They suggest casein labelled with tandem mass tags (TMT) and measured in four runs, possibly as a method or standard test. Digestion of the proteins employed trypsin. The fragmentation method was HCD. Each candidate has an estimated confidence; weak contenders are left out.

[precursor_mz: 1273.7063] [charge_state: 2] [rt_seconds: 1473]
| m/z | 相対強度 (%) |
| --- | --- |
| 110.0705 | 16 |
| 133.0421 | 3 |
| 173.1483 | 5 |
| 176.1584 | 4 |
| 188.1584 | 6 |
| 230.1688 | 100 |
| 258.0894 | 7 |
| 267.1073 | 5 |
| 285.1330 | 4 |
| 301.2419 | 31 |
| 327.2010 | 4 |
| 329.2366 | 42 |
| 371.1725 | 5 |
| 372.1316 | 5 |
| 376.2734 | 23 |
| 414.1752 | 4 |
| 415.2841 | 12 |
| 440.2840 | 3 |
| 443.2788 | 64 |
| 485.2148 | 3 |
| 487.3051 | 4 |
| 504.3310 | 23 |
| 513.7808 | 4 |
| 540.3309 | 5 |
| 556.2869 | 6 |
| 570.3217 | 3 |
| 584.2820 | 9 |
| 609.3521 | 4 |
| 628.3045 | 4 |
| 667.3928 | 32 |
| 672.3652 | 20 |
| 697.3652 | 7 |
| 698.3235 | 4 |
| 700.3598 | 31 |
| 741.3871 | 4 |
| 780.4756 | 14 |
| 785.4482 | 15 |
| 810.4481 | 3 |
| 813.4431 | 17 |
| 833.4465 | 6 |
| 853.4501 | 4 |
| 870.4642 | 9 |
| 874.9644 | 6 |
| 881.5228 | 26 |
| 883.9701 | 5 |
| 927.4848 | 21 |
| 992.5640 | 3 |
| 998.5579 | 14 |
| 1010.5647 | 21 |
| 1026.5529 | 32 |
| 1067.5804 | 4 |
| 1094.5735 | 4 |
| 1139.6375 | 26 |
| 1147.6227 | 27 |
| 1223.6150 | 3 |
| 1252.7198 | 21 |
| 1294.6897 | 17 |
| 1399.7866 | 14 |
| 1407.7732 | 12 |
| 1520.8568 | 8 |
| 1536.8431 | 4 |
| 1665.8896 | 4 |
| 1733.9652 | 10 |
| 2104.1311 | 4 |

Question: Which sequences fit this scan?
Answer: (+229.16)-VNPC(+57.02)IGGVILFHETLYQK(+229.16) - firm

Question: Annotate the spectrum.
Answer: 376.2734 (y1) | 504.3310 (y2) | 667.3928 (y3) | 780.4756 (y4) | 881.5228 (y5) | 1010.5647 (y6) | 1147.6227 (y7) | 1294.6897 (y8) | 1407.7732 (y9) | 1520.8568 (y10) | 1733.9652 (y13) | 2104.1311 (y16) | 329.2366 (b1) | 443.2788 (b2) | 540.3309 (b3) | 700.3598 (b4) | 813.4431 (b5) | 870.4642 (b6) | 927.4848 (b7) | 1026.5529 (b8) | 1139.6375 (b9) | 1252.7198 (b10) | 1399.7866 (b11) | 1536.8431 (b12) | 1665.8896 (b13) | 833.4465 (b13^2+) | 883.9701 (b14^2+) | 487.3051 (y2-NH3) | 874.9644 (b14-H2O^2+) | 301.2419 (a1) | 415.2841 (a2) | 672.3652 (a4) | 785.4482 (a5) | 998.5579 (a8) | 258.0894 (internal PC(+57.02)) | 267.1073 (internal HE) | 285.1330 (internal FH) | 327.2010 (internal IGGV) | 371.1725 (internal PC(+57.02)I) | 372.1316 (internal NPC(+57.02)) | 414.1752 (internal FHE) | 485.2148 (internal NPC(+57.02)I) | 584.2820 (internal PC(+57.02)IGGV) | 110.0705 (H immonium) | 133.0421 (C(cam) immonium) | 230.1688 (cleaved tag)

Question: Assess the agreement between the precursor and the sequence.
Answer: Error in ppm: -6.0 (calculated m/z 1273.7139).